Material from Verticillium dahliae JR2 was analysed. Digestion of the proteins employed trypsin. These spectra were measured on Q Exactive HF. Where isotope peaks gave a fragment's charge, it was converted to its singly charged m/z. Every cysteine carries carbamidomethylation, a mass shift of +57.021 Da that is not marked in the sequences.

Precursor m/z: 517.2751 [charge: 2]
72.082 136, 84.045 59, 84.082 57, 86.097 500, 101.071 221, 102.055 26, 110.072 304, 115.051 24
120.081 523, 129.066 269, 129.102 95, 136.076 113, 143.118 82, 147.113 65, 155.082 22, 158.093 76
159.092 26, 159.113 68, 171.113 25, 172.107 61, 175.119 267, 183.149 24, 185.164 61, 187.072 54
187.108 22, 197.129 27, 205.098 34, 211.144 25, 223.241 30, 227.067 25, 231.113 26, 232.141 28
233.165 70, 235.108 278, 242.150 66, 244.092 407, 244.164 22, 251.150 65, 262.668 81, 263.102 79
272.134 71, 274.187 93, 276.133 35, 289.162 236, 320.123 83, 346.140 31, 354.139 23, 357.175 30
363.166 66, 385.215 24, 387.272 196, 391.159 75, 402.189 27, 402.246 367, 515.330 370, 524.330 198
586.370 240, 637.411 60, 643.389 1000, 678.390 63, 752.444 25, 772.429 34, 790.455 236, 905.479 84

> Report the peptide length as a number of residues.
Peptide length = 11 residues.

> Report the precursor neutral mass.
With 1.00728 as the proton mass, (m/z − 1.00728) × 2 = 1032.536 Da.

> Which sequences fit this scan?
* GADFGAIIGGR, probability 99%

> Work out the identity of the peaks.
m/z 643.389: y7
m/z 120.081: Imm-F
m/z 86.097: Imm-L/I
m/z 244.092: b3
m/z 515.330: y5
m/z 402.246: y4
m/z 235.108: internal DF-CO
m/z 129.066: b2
m/z 175.119: y1
m/z 586.370: y6
m/z 289.162: y3
m/z 790.455: y8
m/z 101.071: a2
m/z 905.479: y9
m/z 320.123: internal DFG
m/z 143.118: internal IG-CO
m/z 263.102: internal DF
m/z 158.093: y1-NH3
m/z 391.159: b4
m/z 272.134: y3-NH3
m/z 242.150: internal GAI
m/z 363.166: a4
m/z 187.072: internal AD
m/z 276.133: internal FGA
m/z 205.098: internal FG
m/z 232.141: y2
m/z 171.113: internal IG
m/z 385.215: y4-NH3
m/z 115.051: internal GG

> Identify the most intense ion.
The peak at m/z 643.389 is y7: the last 7 residues (GAIIGGR), charge 1+.

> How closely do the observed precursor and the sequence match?
Taking 517.2749 as the calculated m/z, the error equals +0.4 ppm.